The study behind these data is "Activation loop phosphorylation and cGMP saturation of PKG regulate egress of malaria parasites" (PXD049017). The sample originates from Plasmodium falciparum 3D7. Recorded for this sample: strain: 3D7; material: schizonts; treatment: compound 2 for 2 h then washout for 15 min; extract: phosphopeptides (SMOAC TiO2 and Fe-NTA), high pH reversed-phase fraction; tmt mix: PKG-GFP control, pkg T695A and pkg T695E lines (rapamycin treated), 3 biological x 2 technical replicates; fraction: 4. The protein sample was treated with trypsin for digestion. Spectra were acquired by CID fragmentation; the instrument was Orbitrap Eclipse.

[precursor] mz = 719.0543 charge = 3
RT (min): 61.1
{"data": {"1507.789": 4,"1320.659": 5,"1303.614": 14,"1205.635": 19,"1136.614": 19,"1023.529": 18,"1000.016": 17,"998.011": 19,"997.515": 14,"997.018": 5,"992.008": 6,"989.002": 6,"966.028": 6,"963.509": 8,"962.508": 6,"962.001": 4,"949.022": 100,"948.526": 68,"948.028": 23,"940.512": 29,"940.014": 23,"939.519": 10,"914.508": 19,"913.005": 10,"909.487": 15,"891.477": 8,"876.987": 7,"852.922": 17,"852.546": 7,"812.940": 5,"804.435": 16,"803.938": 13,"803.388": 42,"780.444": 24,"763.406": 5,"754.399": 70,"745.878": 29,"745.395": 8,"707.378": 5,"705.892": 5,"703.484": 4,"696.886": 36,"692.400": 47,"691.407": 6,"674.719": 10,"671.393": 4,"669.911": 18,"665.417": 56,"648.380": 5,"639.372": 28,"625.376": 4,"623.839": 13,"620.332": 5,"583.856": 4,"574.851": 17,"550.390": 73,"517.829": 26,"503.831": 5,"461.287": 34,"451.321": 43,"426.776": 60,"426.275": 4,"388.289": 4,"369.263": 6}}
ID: [TMTpro]-K[TMTpro]DS[Phospho]LNEDDVK[TMTpro]
Posterior probability: 0.99
Modifications: a TMTpro tag on the N-terminus, a TMTpro tag on K1, phosphorylation on S3 and a TMTpro tag on K10; Chemical formula: C71[13C]21H155N16[15N]6O33P; Monoisotopic mass: 2154.1391 Da; Mass error: +0.9 ppm; Share of listed intensity explained: 57%; Bond coverage: 9 of 9; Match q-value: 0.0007; Protein match: Trophozoite exported protein 1 (TEX1, Q6LFN2); Measured neutral mass: 2154.141 Da; Stretches of unproven order: none
Identified fragments:
451.321,y(1) +K[TMTpro]
550.390,y(2) +V
665.417,y(3) +D
780.444,y(4) +D
909.487,y(5) +E
1023.529,y(6) +N
1136.614,y(7) +L
1303.614,y(8) +S[Phospho]
369.263,b(1)++ +[TMTpro]-K[TMTpro]
852.546,b(2) +D
426.776,b(2)++
623.839,b(5)++ +S[Phospho]LN
745.878,b(7)++ +ED
803.388,b(8)++ +D
852.922,b(9)++ +V
891.477,y(5)-H2O
1205.635,y(8)-H3PO4
1320.659,y(9)-H3PO4
461.287,b(3)-H3PO4++
517.829,b(4)-H3PO4++
574.851,b(5)-H3PO4++
639.372,b(6)-H3PO4++
696.886,b(7)-H3PO4++
1507.789,b(8)-H3PO4
754.399,b(8)-H3PO4++
803.938,b(9)-H3PO4++
804.435,b(9)-H3PO4++ M+1